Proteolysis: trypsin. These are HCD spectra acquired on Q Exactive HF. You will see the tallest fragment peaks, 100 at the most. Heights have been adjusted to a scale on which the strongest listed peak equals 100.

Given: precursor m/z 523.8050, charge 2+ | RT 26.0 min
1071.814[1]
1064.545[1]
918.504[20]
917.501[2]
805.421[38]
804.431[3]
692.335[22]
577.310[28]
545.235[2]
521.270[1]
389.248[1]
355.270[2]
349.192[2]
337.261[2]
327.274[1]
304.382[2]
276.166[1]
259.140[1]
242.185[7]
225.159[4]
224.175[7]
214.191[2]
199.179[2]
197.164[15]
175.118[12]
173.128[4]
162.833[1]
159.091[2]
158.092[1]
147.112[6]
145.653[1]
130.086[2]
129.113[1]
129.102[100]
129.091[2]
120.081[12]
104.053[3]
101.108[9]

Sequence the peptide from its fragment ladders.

Neutral mass 1045.595 Da (precursor m/z 523.8050, 2+).

y ions, from the C-terminus, starting at water plus a proton (19.018):
y1 175.118: +156.100 = R
y2 276.166: +101.048 = T
y3 389.248: +113.082 = L/I
y5 577.310: +188.062 = possibly G + M, or S + T
y6 692.335: +115.025 = D
y7 805.421: +113.086 = L/I
y8 918.504: +113.083 = L/I
Step from the final y ion to the whole peptide (MH+): 128.10 = K

The b series goes from the N-terminus, and its starting value is a proton (1.007):
b2 242.185: +241.178 = possibly K + L/I
b3 355.270: +113.085 = L/I

These singly charged ions give only part of the sequence: KLLD<gap 188.062>LTR. L = Leu or Ile.

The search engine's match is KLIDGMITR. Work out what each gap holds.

188.062 = GM (calculated 188.062)
Its calculated mass is 1045.595 Da, and the precursor gives 1045.595.

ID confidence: near certain, 99%
Fragment matches: 101.108 is a1; 104.053 is imm. M; 129.113 is imm. R; 158.092 is y1-NH3; 175.118 is y1; 214.191 is a2; 224.175 is b2-H2O; 225.159 is b2-NH3; 242.185 is b2; 259.140 is y2-NH3; 276.166 is y2; 327.274 is a3; 337.261 is b3-H2O; 355.270 is b3; 389.248 is y3; 577.310 is y5; 692.335 is y6; 805.421 is y7; 918.504 is y8